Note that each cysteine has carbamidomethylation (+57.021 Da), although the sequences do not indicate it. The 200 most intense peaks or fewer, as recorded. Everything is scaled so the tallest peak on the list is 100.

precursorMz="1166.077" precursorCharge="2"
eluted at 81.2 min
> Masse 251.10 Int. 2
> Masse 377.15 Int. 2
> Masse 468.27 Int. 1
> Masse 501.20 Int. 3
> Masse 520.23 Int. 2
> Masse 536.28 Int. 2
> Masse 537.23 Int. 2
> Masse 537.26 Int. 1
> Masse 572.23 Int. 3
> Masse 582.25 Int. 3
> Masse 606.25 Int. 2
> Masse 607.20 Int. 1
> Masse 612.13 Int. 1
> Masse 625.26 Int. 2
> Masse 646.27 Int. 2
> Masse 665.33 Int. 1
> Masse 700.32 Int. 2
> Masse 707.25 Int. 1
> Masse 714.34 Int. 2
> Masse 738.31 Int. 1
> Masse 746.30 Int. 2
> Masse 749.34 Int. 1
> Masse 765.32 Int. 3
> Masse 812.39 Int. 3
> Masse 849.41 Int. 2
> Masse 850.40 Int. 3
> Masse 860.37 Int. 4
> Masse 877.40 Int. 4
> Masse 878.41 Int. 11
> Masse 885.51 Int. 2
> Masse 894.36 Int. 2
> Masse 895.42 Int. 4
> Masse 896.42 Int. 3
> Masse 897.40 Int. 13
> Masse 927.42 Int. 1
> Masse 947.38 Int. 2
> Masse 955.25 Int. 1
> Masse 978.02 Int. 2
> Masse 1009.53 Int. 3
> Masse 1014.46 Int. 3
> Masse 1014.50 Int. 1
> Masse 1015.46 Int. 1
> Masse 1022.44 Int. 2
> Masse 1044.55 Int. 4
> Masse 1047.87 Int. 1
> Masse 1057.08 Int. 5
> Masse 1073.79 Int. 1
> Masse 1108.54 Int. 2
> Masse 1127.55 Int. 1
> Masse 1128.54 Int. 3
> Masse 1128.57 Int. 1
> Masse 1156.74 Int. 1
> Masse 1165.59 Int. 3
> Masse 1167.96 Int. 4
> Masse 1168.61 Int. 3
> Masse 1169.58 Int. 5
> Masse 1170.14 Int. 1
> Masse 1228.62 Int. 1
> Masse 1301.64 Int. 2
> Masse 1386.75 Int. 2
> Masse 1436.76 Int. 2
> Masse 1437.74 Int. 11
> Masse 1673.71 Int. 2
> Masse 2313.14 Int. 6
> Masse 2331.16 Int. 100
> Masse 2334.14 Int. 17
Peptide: YGNTTSGTLPLVLSDFENQFK
Confidence: 90%
Matched intensity: 49% | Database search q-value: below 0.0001 | Source protein: Beta-ketoacyl-[acyl-carrier-protein] synthase III (fabH, A0A1M5TIL7) | Protein positions: 284-304 | Protein's organism: Flavobacterium johnsoniae | Neutral mass: 2330.139 Da | Order taken from the database: Y1-T5, S6-L9, P10-V12, N18-K21
Peak assignments: y4+ 536.28; b5+ 537.23; b6-H2O+ 606.25; y5+ 665.33; y6+ 812.39; b9-H2O+ 877.40; b9-NH3+ 878.41; b9+ 895.42; b9+ 13C 896.42; y7+ 927.42; y8+ 1014.46; y8+ 13C 1015.46; y9+ 1127.55; b14-H2O+ 1386.75; y12+ 1436.76; prec+ 2331.16

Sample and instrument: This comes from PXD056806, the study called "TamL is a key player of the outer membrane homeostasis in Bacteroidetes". The sample was prepared from Flavobacterium johnsoniae. Recorded for this sample: medium: CYE medium. The peptides come from proteins digested with trypsin. Tandem mass spectra were obtained on timsTOF Pro.